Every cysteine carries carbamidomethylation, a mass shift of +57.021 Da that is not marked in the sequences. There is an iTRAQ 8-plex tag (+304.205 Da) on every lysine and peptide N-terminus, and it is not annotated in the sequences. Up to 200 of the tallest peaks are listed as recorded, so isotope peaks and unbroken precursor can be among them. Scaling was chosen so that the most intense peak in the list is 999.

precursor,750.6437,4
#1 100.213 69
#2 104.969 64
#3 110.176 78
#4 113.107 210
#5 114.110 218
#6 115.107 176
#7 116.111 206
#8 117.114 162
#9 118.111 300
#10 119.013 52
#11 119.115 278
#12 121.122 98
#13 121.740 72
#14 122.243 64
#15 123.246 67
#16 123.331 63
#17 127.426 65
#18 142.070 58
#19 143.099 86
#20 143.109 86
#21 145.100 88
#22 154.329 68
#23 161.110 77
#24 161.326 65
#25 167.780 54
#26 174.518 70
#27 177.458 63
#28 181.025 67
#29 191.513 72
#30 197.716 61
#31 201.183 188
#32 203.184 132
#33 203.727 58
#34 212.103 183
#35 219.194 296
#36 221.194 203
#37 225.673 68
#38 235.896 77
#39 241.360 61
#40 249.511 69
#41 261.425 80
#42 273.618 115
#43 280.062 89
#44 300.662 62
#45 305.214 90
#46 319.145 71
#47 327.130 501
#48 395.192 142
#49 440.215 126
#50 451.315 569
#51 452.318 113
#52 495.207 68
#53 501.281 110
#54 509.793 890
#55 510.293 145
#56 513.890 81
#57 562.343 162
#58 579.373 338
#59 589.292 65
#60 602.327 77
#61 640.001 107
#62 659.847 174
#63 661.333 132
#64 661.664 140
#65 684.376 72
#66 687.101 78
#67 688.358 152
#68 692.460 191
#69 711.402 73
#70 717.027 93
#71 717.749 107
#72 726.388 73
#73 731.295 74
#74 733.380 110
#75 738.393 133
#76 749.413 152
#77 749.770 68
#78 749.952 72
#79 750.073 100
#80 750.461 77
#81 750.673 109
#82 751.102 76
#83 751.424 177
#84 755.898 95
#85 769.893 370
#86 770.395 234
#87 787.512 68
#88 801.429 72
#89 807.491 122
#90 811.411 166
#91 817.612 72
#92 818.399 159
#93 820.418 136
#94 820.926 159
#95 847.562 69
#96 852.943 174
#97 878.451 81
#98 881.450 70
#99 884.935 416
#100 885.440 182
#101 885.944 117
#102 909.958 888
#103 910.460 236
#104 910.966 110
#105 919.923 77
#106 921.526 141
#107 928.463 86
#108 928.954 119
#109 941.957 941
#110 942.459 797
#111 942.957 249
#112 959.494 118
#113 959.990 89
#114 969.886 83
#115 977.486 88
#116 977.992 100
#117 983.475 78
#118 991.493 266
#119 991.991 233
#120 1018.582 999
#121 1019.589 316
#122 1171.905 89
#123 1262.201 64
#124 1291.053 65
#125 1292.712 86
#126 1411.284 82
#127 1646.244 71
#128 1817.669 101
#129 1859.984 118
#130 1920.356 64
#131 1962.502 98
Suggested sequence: M[Oxidation]KM[Oxidation]ATDGYTENVPNDLQK, probability 0.99
Precursor error: -1.7 ppm | Share of listed intensity explained: 55% | Bonds covered: 13 of 17 | Measured neutral mass: 2998.546 Da
Identified fragments: y1 451.315 | y2 579.373 | y3 692.460 | y4 807.491 | y5 921.526 | y6 1018.582 | y6^2 509.793 | b5^2 602.327 | b6^2 659.847 | b7^2 688.358 | b8^2 769.893 | b9^2 820.418 | b10^2 884.935 | b11^2 941.957 | b12^2 991.493 | y2-NH3 562.343 | y6-NH3^2 501.281 | b9-H2O^2 811.411 | PN internal 212.103 | PND internal 327.130 | ENVP internal 440.215 | intact tag 305.214 | reporter ion 113.107 | reporter ion 114.110 | reporter ion 115.107 | reporter ion 116.111 | reporter ion 117.114 | reporter ion 118.111 | reporter ion 119.115 | reporter ion 121.122 | y1 isotope 452.318 | y6^2 isotope 510.293 | b8^2 isotope 770.395 | b9^2 isotope 820.926 | b10^2 isotope 885.440 | b10^2 2nd isotope 885.944 | b11^2 isotope 942.459 | b11^2 2nd isotope 942.957 | b12^2 isotope 991.991 | y6 isotope 1019.589

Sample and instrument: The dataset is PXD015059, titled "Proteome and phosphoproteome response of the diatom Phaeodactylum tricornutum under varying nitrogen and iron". The sample derives from Phaeodactylum tricornutum. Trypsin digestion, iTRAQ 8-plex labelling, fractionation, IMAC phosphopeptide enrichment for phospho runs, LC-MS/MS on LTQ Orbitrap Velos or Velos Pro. MS/MS acquired on LTQ Orbitrap Velos.